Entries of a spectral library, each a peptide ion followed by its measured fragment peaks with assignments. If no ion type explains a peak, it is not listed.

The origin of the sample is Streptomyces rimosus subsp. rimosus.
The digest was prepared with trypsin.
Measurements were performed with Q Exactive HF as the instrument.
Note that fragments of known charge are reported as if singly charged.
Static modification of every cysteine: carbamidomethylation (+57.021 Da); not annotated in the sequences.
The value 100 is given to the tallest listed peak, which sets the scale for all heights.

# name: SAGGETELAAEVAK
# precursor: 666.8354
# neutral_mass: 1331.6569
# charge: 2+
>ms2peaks
102.056 <24> [imm. E]
129.103 <62> [y1-H2O]
130.087 <20> [y1-NH3]
131.082 <100> [a2]
141.066 <29> [b2-H2O]
147.113 <50> [y1]
159.077 <71> [b2]
186.088 <69> [AGG internal]
198.087 <9> [b3-H2O]
200.141 <11> [y2-H2O]
201.124 <8> [y2-NH3]
216.098 <23> [b3]
218.151 <29> [y2]
244.093 <25> [GGE internal]
255.110 <70> [b4-H2O]
272.127 <13> [AAE internal]
273.120 <26> [b4]
317.219 <22> [y3]
371.194 <8> [AAEV internal]
384.153 <11> [b5-H2O]
402.164 <11> [b5]
446.263 <16> [y4]
517.301 <31> [y5]
588.339 <66> [y6]
701.422 <49> [y7]
830.464 <38> [y8]
931.512 <62> [y9]
1174.605 <24> [y12]
Estimated confidence: near certain, 99%